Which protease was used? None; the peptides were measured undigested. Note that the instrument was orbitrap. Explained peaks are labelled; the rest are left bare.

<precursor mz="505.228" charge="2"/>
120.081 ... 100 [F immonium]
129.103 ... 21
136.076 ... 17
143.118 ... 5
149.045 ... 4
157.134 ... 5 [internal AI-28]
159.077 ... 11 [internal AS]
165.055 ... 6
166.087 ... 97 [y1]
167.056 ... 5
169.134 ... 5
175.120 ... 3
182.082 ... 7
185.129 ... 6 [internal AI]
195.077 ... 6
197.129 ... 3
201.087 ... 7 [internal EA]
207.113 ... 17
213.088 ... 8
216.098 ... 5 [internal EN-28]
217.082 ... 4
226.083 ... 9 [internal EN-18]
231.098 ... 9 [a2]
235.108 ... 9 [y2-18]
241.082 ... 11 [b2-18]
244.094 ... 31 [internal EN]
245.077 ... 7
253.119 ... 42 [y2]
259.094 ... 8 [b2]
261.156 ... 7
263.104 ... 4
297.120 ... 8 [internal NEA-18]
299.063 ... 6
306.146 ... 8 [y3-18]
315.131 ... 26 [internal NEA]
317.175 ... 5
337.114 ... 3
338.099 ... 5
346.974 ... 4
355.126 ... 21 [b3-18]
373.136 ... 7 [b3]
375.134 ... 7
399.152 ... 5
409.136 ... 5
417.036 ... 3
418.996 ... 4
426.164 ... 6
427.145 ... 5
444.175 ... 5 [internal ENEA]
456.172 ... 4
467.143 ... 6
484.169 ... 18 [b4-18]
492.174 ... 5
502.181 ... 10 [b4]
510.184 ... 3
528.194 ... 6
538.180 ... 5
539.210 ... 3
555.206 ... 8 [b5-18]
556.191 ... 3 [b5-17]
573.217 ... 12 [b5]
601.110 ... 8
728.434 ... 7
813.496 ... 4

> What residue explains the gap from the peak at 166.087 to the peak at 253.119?
Between the peaks lies a gap of 87.032, matching serine (S), for which the residue mass is 87.032.

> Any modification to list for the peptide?
Nope.

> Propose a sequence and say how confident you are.
EENEAIASF
Match confidence: very high, 99%
Other contenders: n/a

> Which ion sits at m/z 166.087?
Ion y1 is the peak at m/z 166.087: the last residue (F), charge 1+.

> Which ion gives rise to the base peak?
Ion: F immonium. m/z: 120.081. Corresponds to the immonium ion of phenylalanine.

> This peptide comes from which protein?
Pulmonary surfactant-associated protein A1 (SFTPA1, Q8IWL2), residues 169 to 177 (shared; other genes: 1).

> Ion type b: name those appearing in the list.
b2, b3, b4 and b5.